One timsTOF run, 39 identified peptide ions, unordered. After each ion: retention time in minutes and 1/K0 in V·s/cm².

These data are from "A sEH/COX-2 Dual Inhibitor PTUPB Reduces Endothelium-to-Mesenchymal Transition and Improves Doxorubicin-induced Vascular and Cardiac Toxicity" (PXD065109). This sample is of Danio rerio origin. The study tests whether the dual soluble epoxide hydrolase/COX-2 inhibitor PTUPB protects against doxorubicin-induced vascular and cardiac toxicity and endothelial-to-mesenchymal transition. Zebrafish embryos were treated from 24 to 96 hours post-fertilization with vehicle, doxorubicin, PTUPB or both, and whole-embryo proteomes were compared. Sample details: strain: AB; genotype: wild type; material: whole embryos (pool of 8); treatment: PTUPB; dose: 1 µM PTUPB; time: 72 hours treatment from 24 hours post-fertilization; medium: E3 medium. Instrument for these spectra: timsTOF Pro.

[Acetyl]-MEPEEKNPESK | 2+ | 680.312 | 22.7 min | 0.938
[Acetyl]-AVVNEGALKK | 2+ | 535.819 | 28.1 min | 0.843
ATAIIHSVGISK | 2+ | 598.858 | 29.9 min | 0.903
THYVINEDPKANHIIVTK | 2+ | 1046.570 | 68.4 min | 1.211
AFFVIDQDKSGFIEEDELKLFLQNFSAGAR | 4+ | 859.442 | 68.6 min | 1.006
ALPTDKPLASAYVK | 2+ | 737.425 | 67.7 min | 1.013
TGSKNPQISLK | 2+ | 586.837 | 23.8 min | 0.897
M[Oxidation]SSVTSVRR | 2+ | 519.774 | 17.6 min | 0.816
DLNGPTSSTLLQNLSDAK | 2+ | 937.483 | 58.7 min | 1.152
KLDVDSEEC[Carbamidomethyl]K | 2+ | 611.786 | 20.3 min | 0.897
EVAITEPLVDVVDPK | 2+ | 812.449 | 66.8 min | 1.033
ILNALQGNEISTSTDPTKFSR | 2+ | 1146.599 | 67.5 min | 1.266
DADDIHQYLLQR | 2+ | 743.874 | 61.3 min | 0.985
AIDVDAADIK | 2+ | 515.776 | 50.0 min | 0.831
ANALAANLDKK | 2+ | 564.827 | 24.3 min | 0.897
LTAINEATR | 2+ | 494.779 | 24.5 min | 0.809
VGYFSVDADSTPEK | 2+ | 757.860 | 54.5 min | 0.982
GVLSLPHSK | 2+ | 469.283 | 28.8 min | 0.800
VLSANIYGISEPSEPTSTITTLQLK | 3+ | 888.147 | 66.4 min | 0.971
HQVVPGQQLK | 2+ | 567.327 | 22.5 min | 0.886
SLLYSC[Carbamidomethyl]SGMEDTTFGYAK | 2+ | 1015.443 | 61.5 min | 1.143
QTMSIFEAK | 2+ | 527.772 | 36.0 min | 0.831
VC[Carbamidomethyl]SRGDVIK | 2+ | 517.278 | 19.1 min | 0.819
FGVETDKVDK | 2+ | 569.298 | 24.2 min | 0.884
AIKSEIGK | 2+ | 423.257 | 18.4 min | 0.740
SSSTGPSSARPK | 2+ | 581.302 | 14.6 min | 0.842
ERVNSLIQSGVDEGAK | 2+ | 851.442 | 62.3 min | 1.023
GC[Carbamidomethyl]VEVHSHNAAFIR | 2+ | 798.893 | 68.2 min | 1.044
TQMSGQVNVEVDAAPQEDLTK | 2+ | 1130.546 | 47.9 min | 1.209
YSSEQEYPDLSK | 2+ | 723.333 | 41.2 min | 0.933
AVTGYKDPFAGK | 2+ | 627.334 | 30.0 min | 0.919
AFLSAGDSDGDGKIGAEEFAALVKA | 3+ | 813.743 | 67.9 min | 1.078
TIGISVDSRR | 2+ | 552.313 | 62.9 min | 0.882
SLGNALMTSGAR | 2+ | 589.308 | 32.0 min | 0.877
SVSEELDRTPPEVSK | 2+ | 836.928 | 58.0 min | 1.029
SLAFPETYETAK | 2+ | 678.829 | 57.0 min | 0.933
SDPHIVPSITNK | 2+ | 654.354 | 29.8 min | 0.907
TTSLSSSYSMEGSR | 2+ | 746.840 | 27.5 min | 0.952
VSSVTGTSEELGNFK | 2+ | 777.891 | 51.5 min | 0.992